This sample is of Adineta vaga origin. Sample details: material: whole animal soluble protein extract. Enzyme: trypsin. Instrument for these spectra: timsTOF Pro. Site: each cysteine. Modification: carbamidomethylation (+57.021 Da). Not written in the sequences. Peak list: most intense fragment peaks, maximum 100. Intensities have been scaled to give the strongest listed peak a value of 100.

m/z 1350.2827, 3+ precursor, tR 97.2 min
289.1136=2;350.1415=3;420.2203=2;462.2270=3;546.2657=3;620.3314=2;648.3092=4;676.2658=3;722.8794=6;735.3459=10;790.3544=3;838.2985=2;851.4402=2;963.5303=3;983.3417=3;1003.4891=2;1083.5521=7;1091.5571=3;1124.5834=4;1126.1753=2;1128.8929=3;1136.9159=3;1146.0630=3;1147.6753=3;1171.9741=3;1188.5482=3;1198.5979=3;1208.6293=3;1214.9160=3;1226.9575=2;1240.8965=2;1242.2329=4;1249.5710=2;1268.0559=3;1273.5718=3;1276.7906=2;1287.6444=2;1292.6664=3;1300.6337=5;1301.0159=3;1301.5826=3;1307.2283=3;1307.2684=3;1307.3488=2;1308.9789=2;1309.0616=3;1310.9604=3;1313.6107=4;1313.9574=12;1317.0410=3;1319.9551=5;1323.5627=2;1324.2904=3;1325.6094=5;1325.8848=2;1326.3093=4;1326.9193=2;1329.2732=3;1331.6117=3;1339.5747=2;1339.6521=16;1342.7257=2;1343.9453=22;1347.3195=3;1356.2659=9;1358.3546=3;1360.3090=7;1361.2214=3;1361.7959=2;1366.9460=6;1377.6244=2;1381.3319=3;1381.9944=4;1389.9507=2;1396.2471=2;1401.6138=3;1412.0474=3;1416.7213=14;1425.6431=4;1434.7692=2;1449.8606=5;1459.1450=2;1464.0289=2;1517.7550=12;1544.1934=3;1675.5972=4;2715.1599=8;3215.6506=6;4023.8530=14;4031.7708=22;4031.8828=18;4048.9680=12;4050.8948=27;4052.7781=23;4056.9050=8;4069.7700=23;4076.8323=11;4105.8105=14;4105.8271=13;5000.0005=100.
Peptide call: NSIFTNVGETADGGFYWEGLEDETPAGTEIISWTGER [low]
Measured neutral mass: 4047.826 Da
Fragment matches: 648.3092 is y_5, 735.3459 is y_6, 1416.7213 is y_13, 1517.7550 is y_14, 1188.5482 is y_21 2+, 1544.1934 is y_28 2+, 462.2270 is b_4, 1249.5710 is b_12